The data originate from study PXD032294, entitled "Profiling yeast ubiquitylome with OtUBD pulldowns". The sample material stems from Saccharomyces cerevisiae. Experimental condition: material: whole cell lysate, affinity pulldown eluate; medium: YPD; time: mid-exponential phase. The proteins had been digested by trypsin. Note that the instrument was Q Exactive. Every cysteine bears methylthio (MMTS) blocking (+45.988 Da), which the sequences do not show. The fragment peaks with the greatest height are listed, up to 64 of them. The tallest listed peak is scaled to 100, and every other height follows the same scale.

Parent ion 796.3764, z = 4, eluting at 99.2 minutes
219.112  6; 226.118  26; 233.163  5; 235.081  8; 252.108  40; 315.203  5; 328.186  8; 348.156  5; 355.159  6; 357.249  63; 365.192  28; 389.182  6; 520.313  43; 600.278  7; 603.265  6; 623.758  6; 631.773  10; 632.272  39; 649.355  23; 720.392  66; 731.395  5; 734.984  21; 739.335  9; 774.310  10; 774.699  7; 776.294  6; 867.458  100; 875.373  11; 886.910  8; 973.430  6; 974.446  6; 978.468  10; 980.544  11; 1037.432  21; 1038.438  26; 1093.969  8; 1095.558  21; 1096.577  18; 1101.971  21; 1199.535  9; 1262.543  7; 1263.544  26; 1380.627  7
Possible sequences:
* NHLHMSSHQLKNEESGEEDIFAEYPIK | 90%
Mods: none
Molecular formula: C138H208N38O47S
Calculated mass: 3181.4775 Da
Error: -0.3 ppm
Bonds covered: 10 of 26
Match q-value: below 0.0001
Species: Saccharomyces cerevisiae
Measured neutral mass: 3181.476 Da
Matched peaks: 357.249 (y3); 520.313 (y4); 649.355 (y5); 720.392 (y6); 867.458 (y7); 980.544 (y8); 1095.558 (y9); 252.108 (b2); 365.192 (b3); 886.910 (b15++); 1101.971 (b19++); 734.984 (b19+++); 235.081 (b2-NH3); 219.112 (FA internal); 348.156 (FAE internal)